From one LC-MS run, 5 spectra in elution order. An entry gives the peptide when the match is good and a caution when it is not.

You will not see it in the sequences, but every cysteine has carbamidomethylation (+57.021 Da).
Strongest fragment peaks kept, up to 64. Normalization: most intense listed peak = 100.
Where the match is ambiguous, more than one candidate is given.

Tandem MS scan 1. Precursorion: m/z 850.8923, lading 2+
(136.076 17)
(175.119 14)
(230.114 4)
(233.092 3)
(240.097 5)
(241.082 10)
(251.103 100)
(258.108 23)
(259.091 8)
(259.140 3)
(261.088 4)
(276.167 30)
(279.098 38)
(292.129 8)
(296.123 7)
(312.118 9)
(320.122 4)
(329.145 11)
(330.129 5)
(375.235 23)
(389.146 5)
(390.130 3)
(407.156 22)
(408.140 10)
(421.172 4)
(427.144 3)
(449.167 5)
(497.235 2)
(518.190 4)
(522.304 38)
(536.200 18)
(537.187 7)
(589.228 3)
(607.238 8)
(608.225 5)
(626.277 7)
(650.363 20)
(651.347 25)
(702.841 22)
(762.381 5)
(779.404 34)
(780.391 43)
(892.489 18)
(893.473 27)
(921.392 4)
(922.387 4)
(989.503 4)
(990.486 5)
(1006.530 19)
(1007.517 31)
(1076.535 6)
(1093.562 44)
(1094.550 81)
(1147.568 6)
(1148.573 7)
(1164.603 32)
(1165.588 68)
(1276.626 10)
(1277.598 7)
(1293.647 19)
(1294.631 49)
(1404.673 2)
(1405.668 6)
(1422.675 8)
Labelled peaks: 175.119 (y1 +R), 276.167 (y2 +T), 375.235 (y3 +V), 522.304 (y4 +F), 651.347 (y5 +Q[Deamidated]), 780.391 (y6 +E), 893.473 (y7 +L), 1007.517 (y8 +N), 1094.550 (y9 +S), 1165.588 (y10 +A), 1294.631 (y11 +E), 1422.675 (y12 +Q), 279.098 (b2 +DY), 407.156 (b3 +Q), 536.200 (b4 +E), 607.238 (b5 +A), 921.392 (b8 +SNL), 259.140 (y2-NH3), 762.381 (y6-H2O), 989.503 (y8-H2O), 990.486 (y8-NH3), 1076.535 (y9-H2O), 1147.568 (y10-H2O), 1276.626 (y11-H2O), 1277.598 (y11-NH3), 1404.673 (y12-H2O), 1405.668 (y12-NH3), 702.841 (y12-H2O(2+)), 261.088 (b2-H2O), 389.146 (b3-H2O), 390.130 (b3-NH3), 518.190 (b4-H2O), 589.228 (b5-H2O), 251.103 (a2), 230.114 (internal QE-CO), 240.097 (internal QE-H2O), 241.082 (internal EQ[Deamidated]-H2O), 258.108 (internal QE), 259.091 (internal EQ[Deamidated]), 292.129 (internal YQ), 329.145 (internal QEA), 421.172 (internal YQE), 136.076 (imm(Y)), 1148.573 (y10-H2O iso1)
Candidate: DYQEASNLEQ[Deamidated]FVTR, probability 90%; DYQEASN[Deamidated]LEQFVTR, probability 10%
Protein: N-terminal EF-hand calcium-binding protein 1 (NECAB1, Q8N987)
Residues the ladder does not order: D1-Y2

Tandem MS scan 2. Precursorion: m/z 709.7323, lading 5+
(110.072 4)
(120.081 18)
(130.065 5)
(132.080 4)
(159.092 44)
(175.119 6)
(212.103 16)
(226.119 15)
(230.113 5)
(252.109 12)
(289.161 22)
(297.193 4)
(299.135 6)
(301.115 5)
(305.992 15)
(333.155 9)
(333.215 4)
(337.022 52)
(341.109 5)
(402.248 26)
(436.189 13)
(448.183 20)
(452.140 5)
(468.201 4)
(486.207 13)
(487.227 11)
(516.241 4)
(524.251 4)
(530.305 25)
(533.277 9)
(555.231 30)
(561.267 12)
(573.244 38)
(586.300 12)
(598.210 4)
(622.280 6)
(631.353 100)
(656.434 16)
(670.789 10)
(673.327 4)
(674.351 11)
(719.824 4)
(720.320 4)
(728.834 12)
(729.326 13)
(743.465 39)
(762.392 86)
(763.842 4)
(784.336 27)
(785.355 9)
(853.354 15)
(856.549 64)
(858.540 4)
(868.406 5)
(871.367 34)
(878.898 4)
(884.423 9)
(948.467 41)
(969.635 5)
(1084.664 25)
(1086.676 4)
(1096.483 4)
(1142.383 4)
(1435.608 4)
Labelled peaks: 175.119 (y1 +R), 289.161 (y2 +N), 402.248 (y3 +I), 530.305 (y4 +Q), 631.353 (y5 +T), 762.392 (y6 +M), 948.467 (y7 +W), 252.109 (b2 +HN), 486.207 (b4 +SF), 573.244 (b5 +S), 784.336 (b7 +PN), 871.367 (b8 +S), 436.189 (b8(2+)), 1096.483 (b10 +PQ), 622.280 (b11(2+) +F), 728.834 (b13(2+) +NV), 468.201 (b4-H2O), 555.231 (b5-H2O), 853.354 (b8-H2O), 670.789 (b12-NH3(2+)), 719.824 (b13-H2O(2+)), 720.320 (b13-NH3(2+)), 763.842 (b14-NH3(2+)), 212.103 (internal PN), 226.119 (internal PQ), 230.113 (internal TQ), 299.135 (internal SPN), 487.227 (internal PQFN), 586.300 (internal PQFNV), 673.327 (internal PQFNVS), 110.072 (imm(H)), 120.081 (imm(F)), 159.092 (imm(W))
Candidate: HNSFSPNSPQFNVSGPGLLEEDNQWMTQINR at M+1, probability 55%; HNSFSPNSPQFNVSGPGLLEEDN[Deamidated]QWMTQINR, probability 15%; HNSFSPNSPQFN[Deamidated]VSGPGLLEEDNQWMTQINR, probability 10%; HNSFSPNSPQFNVSGPGLLEEDNQ[Deamidated]WMTQINR, probability 10%
Protein: N-terminal EF-hand calcium-binding protein 1 (NECAB1, Q8N987)

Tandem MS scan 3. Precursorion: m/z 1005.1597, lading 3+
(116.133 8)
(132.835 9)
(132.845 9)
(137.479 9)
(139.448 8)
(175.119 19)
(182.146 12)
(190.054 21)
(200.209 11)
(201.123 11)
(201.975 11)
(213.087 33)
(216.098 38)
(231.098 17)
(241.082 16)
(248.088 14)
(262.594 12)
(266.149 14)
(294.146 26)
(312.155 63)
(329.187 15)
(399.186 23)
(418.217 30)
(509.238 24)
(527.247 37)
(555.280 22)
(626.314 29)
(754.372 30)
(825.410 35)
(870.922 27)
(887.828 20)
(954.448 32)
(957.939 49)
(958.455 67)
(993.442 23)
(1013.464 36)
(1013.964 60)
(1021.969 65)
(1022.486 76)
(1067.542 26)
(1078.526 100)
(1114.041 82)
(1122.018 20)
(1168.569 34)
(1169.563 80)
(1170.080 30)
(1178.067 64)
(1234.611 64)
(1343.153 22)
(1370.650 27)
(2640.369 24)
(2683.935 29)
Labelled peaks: 175.119 (y1 +R), 418.217 (y3 +GW), 555.280 (y4 +H), 626.314 (y5 +A), 754.372 (y6 +Q), 825.410 (y7 +A), 954.448 (y8 +E), 1067.542 (y9 +L), 1168.569 (y10 +T), 1370.650 (y12 +SD), 870.922 (y16(2+)), 957.939 (y18(2+) +SS), 1021.969 (y19(2+) +Q), 1078.526 (y20(2+) +L), 1114.041 (y21(2+) +A), 1178.067 (y22(2+) +Q), 1234.611 (y23(2+) +L), 231.098 (b2 +ET), 1013.464 (y19-NH3(2+)), 1169.563 (y22-NH3(2+)), 213.087 (b2-H2O), 312.155 (b3-H2O), 399.186 (b4-H2O), 527.247 (b5-H2O), 201.123 (internal TV), 216.098 (internal SQ), 1013.964 (y19-NH3(2+) iso1)
Candidate: ETVSQLQALQSSLEGASDTLEAQAHGWR at M+1, probability 90%
Protein: N-terminal EF-hand calcium-binding protein 3 (NECAB3, Q96P71)
Residues the ladder does not order: E1-T2, V3-Q5, L13-A16, S17-D18, G26-W27

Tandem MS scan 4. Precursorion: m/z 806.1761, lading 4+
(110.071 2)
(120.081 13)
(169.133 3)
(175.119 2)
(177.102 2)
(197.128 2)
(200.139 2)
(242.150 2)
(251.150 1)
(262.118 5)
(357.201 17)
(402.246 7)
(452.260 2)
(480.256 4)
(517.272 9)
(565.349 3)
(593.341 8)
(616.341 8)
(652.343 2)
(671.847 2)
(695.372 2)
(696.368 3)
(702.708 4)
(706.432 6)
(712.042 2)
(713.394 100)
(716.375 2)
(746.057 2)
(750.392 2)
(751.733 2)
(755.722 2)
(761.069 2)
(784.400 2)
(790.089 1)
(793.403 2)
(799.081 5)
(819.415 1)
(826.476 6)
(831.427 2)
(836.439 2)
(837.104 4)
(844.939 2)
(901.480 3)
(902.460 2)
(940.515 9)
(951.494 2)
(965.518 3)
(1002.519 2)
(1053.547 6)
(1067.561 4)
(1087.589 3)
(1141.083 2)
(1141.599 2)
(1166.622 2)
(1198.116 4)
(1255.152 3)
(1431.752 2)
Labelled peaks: 175.119 (y1 +R), 402.246 (y3 +NL), 517.272 (y4 +D), 616.341 (y5 +V), 713.394 (y6 +P), 357.201 (y6(2+)), 826.476 (y7 +I), 940.515 (y8 +N), 1087.589 (y9 +F), 831.427 (y14(2+)), 242.150 (b3 +AGL), 480.256 (b5 +TH), 593.341 (b6 +L), 706.432 (b7 +I), 1053.547 (b10 +TMD), 1166.622 (b11 +L), 652.343 (b12(2+) +H), 1431.752 (b13 +Q), 716.375 (b13(2+)), 844.939 (b15(2+) +KE), 901.480 (b16(2+) +I), 965.518 (b17(2+) +Q), 1067.561 (b19(2+) +GF), 712.042 (b19(3+)), 1141.083 (b20(2+) +F), 761.069 (b20(3+)), 1198.116 (b21(2+) +N), 799.081 (b21(3+)), 696.368 (y6-NH3), 836.439 (b15-NH3(2+)), 452.260 (a5), 565.349 (a6), 169.133 (internal PV-CO), 197.128 (internal PV), 251.150 (internal HL), 262.118 (internal FN), 110.071 (imm(H)), 120.081 (imm(F))
Candidate: AGLTHLITMDLHQKEIQGFFNIPVDNLR at M+1, probability 85%
Protein: Phosphoribosyl pyrophosphate synthase-associated protein 2 (PRPSAP2, O60256)
Residues the ladder does not order: A1-L3, T4-H5, T8-D10, G18-F19, N26-L27

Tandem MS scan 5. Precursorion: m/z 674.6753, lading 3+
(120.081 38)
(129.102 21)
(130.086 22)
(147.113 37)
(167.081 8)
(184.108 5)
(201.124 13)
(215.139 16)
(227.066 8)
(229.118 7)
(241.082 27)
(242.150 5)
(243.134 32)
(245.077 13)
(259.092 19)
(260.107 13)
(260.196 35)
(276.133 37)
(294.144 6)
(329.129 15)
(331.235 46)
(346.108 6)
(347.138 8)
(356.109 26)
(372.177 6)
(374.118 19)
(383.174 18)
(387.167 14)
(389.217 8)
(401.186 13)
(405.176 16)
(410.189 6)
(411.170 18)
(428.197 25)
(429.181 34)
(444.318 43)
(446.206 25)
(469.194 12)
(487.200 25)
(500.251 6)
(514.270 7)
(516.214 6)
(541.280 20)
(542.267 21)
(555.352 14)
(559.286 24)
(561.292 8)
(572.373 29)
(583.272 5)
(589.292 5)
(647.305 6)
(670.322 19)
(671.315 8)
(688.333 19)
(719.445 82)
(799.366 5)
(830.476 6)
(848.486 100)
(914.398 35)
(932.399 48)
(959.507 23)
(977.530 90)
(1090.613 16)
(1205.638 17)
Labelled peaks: 147.113 (y1 +K), 260.196 (y2 +L), 331.235 (y3 +A), 444.318 (y4 +L), 572.373 (y5 +Q), 719.445 (y6 +F), 848.486 (y7 +E), 977.530 (y8 +E), 1090.613 (y9 +L), 1205.638 (y10 +D), 260.107 (b2 +QM), 347.138 (b3 +S), 446.206 (b4 +V), 559.286 (b5 +I), 688.333 (b6 +E), 932.399 (b8 +ED), 129.102 (y1-H2O), 130.086 (y1-NH3), 555.352 (y5-NH3), 830.476 (y7-H2O), 329.129 (b3-H2O), 428.197 (b4-H2O), 429.181 (b4-NH3), 541.280 (b5-H2O), 542.267 (b5-NH3), 670.322 (b6-H2O), 799.366 (b7-H2O), 914.398 (b8-H2O), 201.124 (internal DL-CO), 215.139 (internal IE-CO), 227.066 (internal ED-H2O), 229.118 (internal DL), 241.082 (internal EE-H2O), 242.150 (internal QL), 243.134 (internal IE), 245.077 (internal ED), 259.092 (internal EE), 276.133 (internal FQ), 356.109 (internal EED-H2O), 372.177 (internal IEE), 374.118 (internal EED), 387.167 (internal EFQ-H2O), 389.217 (internal FQL), 405.176 (internal EFQ), 487.200 (internal IEED), 120.081 (imm(F))
Candidate: QMSVIEEDLEEFQLALK, probability 99%
Protein: N-terminal EF-hand calcium-binding protein 1 (NECAB1, Q8N987)
Residues the ladder does not order: Q1-M2

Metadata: Sample organism: Homo sapiens. Proteolysis: trypsin. Acquired with HCD fragmentation.